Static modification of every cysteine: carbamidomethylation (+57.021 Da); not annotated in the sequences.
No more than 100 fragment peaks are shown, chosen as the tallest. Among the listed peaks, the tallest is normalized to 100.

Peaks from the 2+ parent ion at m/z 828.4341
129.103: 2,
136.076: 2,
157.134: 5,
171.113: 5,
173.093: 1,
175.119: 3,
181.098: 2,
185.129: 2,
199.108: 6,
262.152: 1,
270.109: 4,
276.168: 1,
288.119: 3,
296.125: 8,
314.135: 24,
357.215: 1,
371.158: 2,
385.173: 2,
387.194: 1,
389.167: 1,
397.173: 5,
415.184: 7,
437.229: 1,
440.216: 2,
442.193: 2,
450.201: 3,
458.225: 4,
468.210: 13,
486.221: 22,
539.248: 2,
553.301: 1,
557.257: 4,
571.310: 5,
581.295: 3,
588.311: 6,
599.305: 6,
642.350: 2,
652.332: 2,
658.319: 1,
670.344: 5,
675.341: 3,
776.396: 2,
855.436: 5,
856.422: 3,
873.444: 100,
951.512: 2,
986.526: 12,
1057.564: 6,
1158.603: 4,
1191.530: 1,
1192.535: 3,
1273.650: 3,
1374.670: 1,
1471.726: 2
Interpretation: AIPTDTAIPTSPSAASR (very strong)
Mods: none
Calculated mass: 1654.8526 Da
Error: +0.6 ppm
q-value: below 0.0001
Source protein: Acetolactate synthase (NCU07982, V5INN6)
Species: Neurospora crassa
Fragment annotation: 175.119 y1 | 262.152 y2 | 588.311 y6 | 675.341 y7 | 776.396 y8 | 873.444 y9 | 437.229 y9++ | 986.526 y10 | 1057.564 y11 | 1158.603 y12 | 1273.650 y13 | 1374.670 y14 | 1471.726 y15 | 185.129 b2 | 599.305 b6 | 670.344 b7 | 387.194 y4-NH3 | 658.319 y7-NH3 | 855.436 y9-H2O | 856.422 y9-NH3 | 581.295 b6-H2O | 652.332 b7-H2O | 157.134 a2 | 571.310 a6 | 642.350 a7 | 171.113 int(PT-CO) | 173.093 int(TA) | 181.098 int(PT-H2O) | 199.108 int(PT) | 270.109 int(DTA-H2O) | 288.119 int(DTA) | 296.125 int(PTD-H2O) | 314.135 int(PTD) | 389.167 int(TDTA) | 415.184 int(PTDT) | 486.221 int(PTDTA)

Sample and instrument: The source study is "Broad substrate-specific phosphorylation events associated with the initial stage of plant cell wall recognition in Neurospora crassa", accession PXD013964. Sample species: Neurospora crassa. Recorded for this sample: strain: FGSC 2489; genotype: wild type; medium: Vogel's salts, pre-grown on 2% sucrose; treatment: cellobiose; dose: 0.5%; time: 2 minute. Digestion of the proteins employed trypsin. These spectra were measured on Q Exactive.